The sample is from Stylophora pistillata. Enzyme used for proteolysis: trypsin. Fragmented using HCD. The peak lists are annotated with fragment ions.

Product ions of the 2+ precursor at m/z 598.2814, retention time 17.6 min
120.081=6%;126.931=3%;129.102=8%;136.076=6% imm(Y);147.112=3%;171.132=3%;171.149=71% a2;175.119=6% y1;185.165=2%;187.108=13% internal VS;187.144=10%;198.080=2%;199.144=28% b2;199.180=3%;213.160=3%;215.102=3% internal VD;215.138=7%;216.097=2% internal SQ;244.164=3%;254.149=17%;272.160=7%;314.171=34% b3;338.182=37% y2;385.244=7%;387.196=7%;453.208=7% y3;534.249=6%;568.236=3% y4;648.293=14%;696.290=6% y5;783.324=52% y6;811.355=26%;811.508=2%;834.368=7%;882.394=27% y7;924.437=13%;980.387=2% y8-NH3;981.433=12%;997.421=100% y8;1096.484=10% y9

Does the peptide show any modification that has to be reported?
Nope.

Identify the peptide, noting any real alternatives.
VVDVSQDDYR
Certainty: 0.99
Probably co-isolated: GTILYNGDNTK (2+, m/z 598.30): y1 147.112, b3 272.160, b4 385.244, y5 534.249, y6 648.293, y7 811.355, y8 924.437